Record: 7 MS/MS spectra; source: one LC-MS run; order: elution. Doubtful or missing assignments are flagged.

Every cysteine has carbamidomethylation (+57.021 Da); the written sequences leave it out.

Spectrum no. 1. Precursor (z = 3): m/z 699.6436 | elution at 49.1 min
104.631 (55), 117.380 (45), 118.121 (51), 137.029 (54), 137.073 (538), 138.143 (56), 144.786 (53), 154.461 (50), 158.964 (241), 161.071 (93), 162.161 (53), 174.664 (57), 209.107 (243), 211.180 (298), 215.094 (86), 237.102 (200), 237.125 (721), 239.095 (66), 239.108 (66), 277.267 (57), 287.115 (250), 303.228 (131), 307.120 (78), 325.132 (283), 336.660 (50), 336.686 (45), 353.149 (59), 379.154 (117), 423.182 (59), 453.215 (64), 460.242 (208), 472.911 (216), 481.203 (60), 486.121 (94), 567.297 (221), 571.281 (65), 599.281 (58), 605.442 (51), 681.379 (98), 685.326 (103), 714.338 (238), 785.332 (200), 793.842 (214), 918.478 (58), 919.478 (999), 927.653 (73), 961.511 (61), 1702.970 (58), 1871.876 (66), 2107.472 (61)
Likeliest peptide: unidentified

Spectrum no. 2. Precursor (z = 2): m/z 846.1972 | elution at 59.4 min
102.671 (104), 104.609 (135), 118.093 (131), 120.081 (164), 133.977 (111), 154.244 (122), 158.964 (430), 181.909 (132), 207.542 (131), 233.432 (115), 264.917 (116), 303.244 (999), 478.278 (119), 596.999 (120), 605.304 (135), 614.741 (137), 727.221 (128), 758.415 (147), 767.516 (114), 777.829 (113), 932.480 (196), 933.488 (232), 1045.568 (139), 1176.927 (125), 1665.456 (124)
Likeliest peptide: no reliable match

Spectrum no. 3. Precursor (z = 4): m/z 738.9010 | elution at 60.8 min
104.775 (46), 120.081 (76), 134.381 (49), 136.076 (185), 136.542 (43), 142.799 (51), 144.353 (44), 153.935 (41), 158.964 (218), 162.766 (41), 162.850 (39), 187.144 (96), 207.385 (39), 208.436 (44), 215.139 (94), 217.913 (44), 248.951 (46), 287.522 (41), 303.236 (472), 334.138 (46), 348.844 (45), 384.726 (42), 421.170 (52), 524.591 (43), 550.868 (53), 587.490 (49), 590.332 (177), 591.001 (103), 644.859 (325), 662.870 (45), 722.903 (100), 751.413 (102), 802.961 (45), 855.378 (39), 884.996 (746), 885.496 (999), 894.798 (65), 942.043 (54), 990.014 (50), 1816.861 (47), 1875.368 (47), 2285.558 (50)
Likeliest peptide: unknown

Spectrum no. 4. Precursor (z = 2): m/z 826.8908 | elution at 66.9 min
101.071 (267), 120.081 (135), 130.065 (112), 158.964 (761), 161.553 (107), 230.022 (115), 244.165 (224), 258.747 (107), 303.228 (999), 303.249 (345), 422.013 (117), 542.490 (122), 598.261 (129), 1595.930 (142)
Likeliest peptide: DPQWAYAYWDIPK (uncertain)
Interpreted peaks: 101.071 (Q immonium); 244.165 (y2); 598.261 (b5)

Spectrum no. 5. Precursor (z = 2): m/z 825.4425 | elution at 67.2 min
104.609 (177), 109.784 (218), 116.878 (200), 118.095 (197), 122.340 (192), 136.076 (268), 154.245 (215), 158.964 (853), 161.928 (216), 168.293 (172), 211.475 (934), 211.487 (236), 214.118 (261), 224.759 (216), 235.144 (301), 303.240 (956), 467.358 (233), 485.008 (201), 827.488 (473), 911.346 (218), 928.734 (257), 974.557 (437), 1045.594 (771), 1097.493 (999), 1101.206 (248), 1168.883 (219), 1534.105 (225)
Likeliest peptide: VYENVAFPDLELLK (uncertain)
Interpreted peaks: 1045.594 (y9); 827.488 (y7); 974.557 (y8); 235.144 (a2); 136.076 (Y immonium)

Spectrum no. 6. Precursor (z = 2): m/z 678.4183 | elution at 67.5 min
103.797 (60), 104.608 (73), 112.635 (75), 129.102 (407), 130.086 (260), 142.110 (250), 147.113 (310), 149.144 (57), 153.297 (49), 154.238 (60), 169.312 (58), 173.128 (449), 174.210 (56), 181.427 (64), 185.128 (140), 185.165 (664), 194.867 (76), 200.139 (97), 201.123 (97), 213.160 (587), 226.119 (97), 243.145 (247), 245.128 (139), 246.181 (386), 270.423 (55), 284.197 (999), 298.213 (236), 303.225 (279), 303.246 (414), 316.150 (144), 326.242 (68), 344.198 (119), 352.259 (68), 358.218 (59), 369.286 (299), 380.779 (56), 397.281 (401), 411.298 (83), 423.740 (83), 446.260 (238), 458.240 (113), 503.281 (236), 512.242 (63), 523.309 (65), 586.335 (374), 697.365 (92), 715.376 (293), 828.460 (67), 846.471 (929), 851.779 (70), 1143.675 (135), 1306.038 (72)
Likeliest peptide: LVALLPFVNKEI (probable)
Molecular formula: C66H110N14O16
Mass error: -0.3 ppm
Intensity explained: 51%
From protein: Small ribosomal subunit protein bS18 (rpsR, P48946)
Species: Synechocystis sp.
Interpreted peaks: 284.197 (b3); 846.471 (y7); 185.165 (a2); 213.160 (b2); 397.281 (b4); 586.335 (int. PFVNK); 369.286 (a4); 715.376 (int. PFVNKE); 503.281 (y4); 298.213 (int. ALL); 1143.675 (y10); 344.198 (int. PFV); 458.240 (int. PFVN); 423.740 (y7 2+); 828.460 (y7-H2O)

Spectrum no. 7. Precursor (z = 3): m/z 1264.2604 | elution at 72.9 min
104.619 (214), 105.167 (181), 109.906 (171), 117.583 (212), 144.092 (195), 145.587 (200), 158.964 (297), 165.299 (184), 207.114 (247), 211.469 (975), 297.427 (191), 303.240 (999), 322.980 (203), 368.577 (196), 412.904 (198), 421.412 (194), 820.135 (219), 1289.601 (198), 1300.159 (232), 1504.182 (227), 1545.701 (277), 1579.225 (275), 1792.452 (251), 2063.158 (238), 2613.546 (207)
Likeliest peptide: unassigned

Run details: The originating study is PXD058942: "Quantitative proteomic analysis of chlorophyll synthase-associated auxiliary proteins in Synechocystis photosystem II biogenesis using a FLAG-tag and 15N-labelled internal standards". Sample organism: Synechocystis sp. PCC 6803. The study examines how chlorophyll synthase (ChlG) associates with Ycf39 and the high-light-inducible proteins HliC and HliD during photosystem II biogenesis in Synechocystis. FLAG-tagged ChlG complexes were pulled down from thylakoid membranes and quantified by mass spectrometry against 15N-labelled artificial protein standards. The deposited runs are two replicate pulldowns from the HliC knock-out strain after a shift to high light. Experimental condition: strain: FLAG-ChlG/ΔchlG/ΔhliC; genotype: FLAG-tagged ChlG, chlG deletion, hliC knockout; material: thylakoid membranes; treatment: high light (300 µmol photons m-2 s-1); time: 2 h high light; medium: BG11; extract: anti-FLAG pulldown of FLAG-ChlG complexes. Proteins were proteolysed with trypsin. Spectra from Q Exactive HF.